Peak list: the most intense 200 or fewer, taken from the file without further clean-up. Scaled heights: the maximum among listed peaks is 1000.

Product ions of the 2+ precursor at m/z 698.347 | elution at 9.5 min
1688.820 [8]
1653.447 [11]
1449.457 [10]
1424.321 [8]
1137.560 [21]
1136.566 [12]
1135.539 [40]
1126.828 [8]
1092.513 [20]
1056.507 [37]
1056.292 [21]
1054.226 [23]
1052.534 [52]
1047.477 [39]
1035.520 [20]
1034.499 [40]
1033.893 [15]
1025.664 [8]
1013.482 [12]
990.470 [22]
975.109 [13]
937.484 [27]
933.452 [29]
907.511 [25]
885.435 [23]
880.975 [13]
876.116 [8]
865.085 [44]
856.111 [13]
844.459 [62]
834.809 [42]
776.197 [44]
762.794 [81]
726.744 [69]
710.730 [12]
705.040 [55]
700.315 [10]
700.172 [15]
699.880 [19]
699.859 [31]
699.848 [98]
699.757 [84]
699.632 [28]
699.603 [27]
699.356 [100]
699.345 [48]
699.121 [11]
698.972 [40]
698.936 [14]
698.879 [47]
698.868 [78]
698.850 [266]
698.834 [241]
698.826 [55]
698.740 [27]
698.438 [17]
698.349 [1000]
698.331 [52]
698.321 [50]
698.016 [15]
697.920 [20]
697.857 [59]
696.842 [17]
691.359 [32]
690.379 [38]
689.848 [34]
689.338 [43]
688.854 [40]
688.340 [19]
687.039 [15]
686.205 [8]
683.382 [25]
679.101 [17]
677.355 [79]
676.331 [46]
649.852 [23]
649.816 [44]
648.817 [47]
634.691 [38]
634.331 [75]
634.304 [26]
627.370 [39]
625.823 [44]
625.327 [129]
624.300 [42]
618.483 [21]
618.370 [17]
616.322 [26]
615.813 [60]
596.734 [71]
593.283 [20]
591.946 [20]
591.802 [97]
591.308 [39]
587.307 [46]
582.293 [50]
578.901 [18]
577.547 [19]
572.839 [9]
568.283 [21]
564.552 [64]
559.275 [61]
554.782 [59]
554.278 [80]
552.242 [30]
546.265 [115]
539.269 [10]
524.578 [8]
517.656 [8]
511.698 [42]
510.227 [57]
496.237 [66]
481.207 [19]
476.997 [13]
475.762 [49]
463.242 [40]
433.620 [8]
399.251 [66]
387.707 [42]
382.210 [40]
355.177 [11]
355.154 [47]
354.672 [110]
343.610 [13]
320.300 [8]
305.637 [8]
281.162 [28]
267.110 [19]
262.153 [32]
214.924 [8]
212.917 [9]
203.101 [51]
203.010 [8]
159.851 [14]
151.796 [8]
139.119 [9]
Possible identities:
  VDEHARPQTTLE	0.99
Formula: C58H94N18O22 | Calculated monoisotopic mass: 1394.6790 Da | Matched intensity: 30% | Bonds covered: 9 of 11 | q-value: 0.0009 | Source protein: 3-ketoacyl-CoA thiolase, mitochondrial (Acaa2, Q8BWT1) | Location: 219-230 | Neutral mass: 1394.679 Da | Order taken from the database: D2-E3, L11-E12
What each peak is: 354.67 [b6++]; 355.18 [b6++ isotope]; 463.24 [y4]; 481.21 [b4]; 552.24 [b5]; 559.28 [b10-H2O++]; 568.28 [b10++]; 582.29 [y10-H2O++]; 591.31 [y5]; 615.81 [b11-H2O++]; 648.82 [y11++]; 688.34 [y6]; 689.34 [precursor-H2O++]; 689.85 [precursor-NH3++]; 698.35 [precursor++]; 844.46 [y7]; 933.45 [b8]; 1034.50 [b9]; 1035.52 [y9-NH3]; 1052.53 [y9]; 1135.54 [b10]

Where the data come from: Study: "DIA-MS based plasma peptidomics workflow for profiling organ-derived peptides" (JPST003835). Species of origin: Mus musculus. Recorded for this sample: material: liver; extract: endogenous peptide extract. Protease treatment was omitted before the peptides were measured. The data come from timsTOF HT.